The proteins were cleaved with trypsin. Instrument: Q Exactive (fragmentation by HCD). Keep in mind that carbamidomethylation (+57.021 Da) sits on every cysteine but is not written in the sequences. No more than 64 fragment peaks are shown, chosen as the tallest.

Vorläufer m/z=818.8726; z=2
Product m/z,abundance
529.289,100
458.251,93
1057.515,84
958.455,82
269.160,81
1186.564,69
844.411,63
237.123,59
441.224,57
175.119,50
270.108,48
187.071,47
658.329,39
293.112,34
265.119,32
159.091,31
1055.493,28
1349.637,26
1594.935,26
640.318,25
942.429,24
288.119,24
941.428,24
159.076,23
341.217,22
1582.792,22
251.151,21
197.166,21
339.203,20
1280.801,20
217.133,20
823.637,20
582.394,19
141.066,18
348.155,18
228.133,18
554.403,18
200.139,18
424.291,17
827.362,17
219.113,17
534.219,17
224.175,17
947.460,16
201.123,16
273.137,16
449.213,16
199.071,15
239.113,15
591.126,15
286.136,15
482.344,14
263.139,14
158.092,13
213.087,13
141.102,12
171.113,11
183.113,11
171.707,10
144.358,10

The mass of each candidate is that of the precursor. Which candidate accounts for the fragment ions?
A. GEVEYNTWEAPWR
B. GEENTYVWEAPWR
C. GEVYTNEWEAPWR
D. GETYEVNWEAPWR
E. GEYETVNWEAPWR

Candidate D, GETYEVNWEAPWR. Matching b and y ions: 7 for A, 6 for B, 7 for C, 11 for D and 8 for E.

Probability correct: 99%
Peak identities:
mz,ion
158.092,y1-17
159.076,a2
159.091,immonium W
175.119,y1
187.071,b2
237.123,internal TY-28
265.119,internal TY
270.108,b3-18
288.119,b3
293.112,internal YE
441.224,y3-17
458.251,y3
529.289,y4
640.318,y5-18
658.329,y5
844.411,y6
941.428,y7-17
942.429,y7-17 iso1
958.455,y7
1057.515,y8
1186.564,y9
1349.637,y10